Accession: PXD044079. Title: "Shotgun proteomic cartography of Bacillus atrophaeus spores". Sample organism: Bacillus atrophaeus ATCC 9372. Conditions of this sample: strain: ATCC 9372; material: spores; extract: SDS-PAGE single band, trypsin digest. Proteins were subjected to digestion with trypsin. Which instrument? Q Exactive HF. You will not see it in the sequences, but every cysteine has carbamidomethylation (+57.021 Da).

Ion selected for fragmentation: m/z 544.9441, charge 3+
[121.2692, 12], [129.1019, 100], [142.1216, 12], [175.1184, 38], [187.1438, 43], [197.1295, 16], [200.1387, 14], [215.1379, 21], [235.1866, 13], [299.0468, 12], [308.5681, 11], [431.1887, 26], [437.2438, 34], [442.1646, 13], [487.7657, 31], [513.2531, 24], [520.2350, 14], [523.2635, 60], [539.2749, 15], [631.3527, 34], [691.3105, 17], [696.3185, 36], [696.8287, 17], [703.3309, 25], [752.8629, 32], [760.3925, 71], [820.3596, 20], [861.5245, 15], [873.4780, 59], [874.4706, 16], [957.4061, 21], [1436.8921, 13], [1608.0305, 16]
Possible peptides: {"KLTSFVHEYSHER": "99%"}
PTMs: none
Precursor error: +3.0 ppm
Source protein: Uroporphyrinogen decarboxylase (hemE, A0ABM5LUQ1)
Stretches of unproven order: T3-V6, Y9-E12
Fragment annotation:
175.1184	y1
691.3105	y5
820.3596	y6
957.4061	y7
696.3185	y11^2
752.8629	y12^2
520.2350	y8-NH3^2
539.2749	p-NH3^3